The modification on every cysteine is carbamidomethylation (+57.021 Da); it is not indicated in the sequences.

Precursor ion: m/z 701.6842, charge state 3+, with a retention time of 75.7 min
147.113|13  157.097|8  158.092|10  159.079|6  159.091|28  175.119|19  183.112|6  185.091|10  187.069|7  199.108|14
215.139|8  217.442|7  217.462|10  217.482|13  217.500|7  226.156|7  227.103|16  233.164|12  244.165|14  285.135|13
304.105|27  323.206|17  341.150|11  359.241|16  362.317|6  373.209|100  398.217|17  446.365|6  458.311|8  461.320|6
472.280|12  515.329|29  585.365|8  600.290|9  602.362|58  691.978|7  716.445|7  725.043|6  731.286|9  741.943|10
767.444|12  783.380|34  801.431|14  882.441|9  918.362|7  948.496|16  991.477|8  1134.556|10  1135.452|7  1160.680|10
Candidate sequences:
* FHLVDGNVSGEFTDLVPEK (99%)
Modified residues: none | Calculated mass: 2102.0320 Da | Intensity explained: 34% | Bonds covered: 11 of 18 | Protein: Activator of 90 kDa heat shock protein ATPase homolog 1 (AHSA1, Q3T0G3) | Position in protein: 250-268 | Organism: Bos taurus | Precursor neutral mass: 2102.031 Da | Stretches of unproven order: F1-H2, V4-N7, G10-E11, T13-D14, P17-E18
Interpreted peaks:
ion	m/z
y1	147.113
b2	285.135
y3	373.209
b3	398.217
y4	472.280
y5	585.365
b7	783.380
y7	801.431
b8	882.441
y8	948.496
y10	1134.556

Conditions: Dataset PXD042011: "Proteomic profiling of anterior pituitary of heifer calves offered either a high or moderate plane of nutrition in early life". Sampled organism(s): Bos taurus. The study asks how an enhanced plane of nutrition in early life affects the anterior pituitary proteome of heifer calves. Calves were fed a high or moderate plane of nutrition from 3 to 21 weeks of age. Anterior pituitary tissue was then harvested for label-free proteomics. Experimental condition: material: anterior pituitary; time: 21 weeks of age. Proteins were subjected to digestion with trypsin. For these measurements the instrument was Q Exactive HF and fragmentation was done by HCD.